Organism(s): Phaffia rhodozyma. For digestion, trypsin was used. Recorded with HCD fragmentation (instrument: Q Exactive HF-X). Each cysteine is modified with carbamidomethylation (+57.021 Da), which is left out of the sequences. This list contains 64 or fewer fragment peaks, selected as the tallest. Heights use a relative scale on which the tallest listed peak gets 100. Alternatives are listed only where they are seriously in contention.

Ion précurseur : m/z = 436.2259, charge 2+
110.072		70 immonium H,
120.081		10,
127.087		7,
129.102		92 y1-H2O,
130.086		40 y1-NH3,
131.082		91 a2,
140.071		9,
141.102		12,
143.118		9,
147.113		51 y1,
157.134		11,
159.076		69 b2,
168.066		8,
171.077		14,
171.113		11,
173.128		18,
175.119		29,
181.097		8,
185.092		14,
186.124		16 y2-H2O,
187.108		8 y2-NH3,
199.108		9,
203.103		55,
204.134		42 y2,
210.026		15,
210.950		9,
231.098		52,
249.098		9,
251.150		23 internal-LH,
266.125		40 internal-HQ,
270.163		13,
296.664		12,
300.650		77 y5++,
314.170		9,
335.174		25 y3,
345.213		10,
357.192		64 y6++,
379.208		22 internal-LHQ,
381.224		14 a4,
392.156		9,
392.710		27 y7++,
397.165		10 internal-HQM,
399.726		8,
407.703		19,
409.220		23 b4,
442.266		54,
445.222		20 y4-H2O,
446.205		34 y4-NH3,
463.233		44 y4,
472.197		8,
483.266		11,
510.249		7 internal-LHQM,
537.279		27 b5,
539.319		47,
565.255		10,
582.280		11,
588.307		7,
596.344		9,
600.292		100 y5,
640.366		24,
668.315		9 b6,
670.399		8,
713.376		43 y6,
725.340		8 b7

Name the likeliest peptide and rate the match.
1. SALHQMGK (confidence 99%)
Probably co-isolated: TETPPPTK [z=2] - b2 231.098, y3 345.213, y4 442.266, y5 539.319, y6 640.366